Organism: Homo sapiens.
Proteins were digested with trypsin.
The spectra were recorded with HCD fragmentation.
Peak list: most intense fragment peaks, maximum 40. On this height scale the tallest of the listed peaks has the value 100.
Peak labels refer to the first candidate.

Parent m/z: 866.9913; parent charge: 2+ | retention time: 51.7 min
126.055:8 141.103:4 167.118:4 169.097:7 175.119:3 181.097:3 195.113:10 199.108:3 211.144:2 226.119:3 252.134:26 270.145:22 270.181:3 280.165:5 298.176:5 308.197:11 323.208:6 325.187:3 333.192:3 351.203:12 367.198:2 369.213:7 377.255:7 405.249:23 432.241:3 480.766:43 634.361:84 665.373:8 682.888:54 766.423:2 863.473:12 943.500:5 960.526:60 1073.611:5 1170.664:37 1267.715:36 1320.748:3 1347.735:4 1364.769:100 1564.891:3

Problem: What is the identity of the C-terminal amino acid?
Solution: It is arginine (R).

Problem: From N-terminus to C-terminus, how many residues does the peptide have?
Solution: Residues: 17.

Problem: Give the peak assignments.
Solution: 1364.769 is y13, 634.361 is y12^2, 960.526 is y9, 682.888 is y13^2, 480.766 is y9^2, 1170.664 is y11, 1267.715 is y12, 252.134 is b3-H2O, 405.249 is PPPL internal, 270.145 is b3, 351.203 is b4-H2O, 863.473 is y8, 308.197 is PPL internal, 195.113 is PP internal, 665.373 is y6, 369.213 is b4, 169.097 is b2, 280.165 is PTV-H2O internal, 1073.611 is y10, 298.176 is PTV internal, 943.500 is y9-NH3, 141.103 is a2, 167.118 is PP-CO internal, 1347.735 is y13-NH3, 181.097 is PT-H2O internal, 199.108 is PT internal, 1564.891 is y15, 226.119 is PQ internal, 175.119 is y1, 432.241 is y8^2, 766.423 is y7, 211.144 is PL internal

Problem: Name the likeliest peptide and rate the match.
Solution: APTVPPPLPPTPPQPAR
Match probability: 99%
Other contenders: none

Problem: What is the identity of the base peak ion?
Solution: At m/z 1364.769 the ion is y13, which denotes the last 13 residues (PPPLPPTPPQPAR), charge 1+.

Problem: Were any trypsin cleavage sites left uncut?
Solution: None were missed.

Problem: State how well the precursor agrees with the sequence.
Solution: m/z (calc) = 866.9909; error = +0.5 ppm.